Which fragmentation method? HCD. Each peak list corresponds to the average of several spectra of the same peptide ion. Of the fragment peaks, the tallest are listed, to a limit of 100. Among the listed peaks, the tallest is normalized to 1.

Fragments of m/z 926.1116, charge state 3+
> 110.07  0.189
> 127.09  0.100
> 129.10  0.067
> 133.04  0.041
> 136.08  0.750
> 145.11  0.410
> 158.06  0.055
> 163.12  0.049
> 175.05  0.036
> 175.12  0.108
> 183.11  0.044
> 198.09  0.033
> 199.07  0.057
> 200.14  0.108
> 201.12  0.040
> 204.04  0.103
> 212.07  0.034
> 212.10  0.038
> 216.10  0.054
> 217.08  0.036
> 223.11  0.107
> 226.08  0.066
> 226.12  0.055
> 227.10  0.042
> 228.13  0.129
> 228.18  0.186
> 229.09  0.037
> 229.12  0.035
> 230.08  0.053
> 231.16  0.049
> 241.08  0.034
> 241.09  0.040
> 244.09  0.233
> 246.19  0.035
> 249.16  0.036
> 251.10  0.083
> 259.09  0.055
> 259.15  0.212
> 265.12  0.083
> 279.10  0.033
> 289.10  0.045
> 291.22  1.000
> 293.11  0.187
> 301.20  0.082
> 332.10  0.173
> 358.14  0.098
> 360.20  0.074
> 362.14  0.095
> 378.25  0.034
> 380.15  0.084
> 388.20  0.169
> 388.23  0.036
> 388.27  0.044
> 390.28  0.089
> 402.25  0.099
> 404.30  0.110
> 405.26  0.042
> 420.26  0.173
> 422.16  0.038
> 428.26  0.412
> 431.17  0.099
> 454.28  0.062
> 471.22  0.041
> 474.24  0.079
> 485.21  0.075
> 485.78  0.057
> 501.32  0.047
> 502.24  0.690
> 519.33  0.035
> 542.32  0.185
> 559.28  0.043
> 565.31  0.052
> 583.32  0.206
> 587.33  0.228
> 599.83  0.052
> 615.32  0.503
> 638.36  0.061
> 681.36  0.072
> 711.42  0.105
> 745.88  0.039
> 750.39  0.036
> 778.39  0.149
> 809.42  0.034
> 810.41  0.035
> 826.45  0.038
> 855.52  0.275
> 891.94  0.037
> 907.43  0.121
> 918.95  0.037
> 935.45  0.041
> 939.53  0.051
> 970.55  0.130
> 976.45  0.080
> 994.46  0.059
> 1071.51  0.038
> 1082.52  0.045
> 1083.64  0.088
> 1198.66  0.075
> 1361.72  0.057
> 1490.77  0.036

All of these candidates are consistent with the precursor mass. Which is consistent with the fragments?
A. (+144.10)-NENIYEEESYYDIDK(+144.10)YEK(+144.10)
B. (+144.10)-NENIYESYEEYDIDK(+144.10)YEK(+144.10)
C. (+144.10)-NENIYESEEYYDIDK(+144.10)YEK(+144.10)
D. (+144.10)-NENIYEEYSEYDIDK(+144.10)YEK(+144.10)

Option: B; peptide: (+144.10)-NENIYESYEEYDIDK(+144.10)YEK(+144.10). b and y ions with a match: 20 for A, 25 for B, 22 for C and 22 for D.

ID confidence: 99%
Identified fragments: Imm-Y 136.08, whole tag 145.11, internal ES-H2O 199.07, internal NI-CO 200.14, internal DI-CO 201.12, internal EN-CO 216.10, internal ES 217.08, internal SY-CO 223.11, internal EN-H2O 226.08, internal NI 228.13, internal DI 229.12, a1 231.16, internal EE-H2O 241.08, internal EN 244.09, internal SY 251.10, internal EE 259.09, b1 259.15, internal YE-CO 265.12, internal YD 279.10, y1 291.22, internal YE 293.11, a2 360.20, internal YES-H2O 362.14, internal YES 380.15, b2 388.20, internal DK(+144.10) 388.23, y2-H2O 402.25, y2 420.26, internal YEE 422.16, y4++ 428.26, a3 474.24, b3-NH3 485.21, y5++ 485.78, internal IDK(+144.10) 501.32, b3 502.24, y6++ 542.32, y3-H2O 565.31, y3 583.32, a4 587.33, y7++ 599.83, b4 615.32, y8++ 681.36, y9++ 745.88, a5 750.39, b5 778.39, y10++ 810.41, y4 855.52, y11++ 891.94, b6 907.43, y12++ 935.45, y5 970.55, b7-H2O 976.45, b7 994.46, y6 1083.64, y7 1198.66, y8 1361.72, y9 1490.77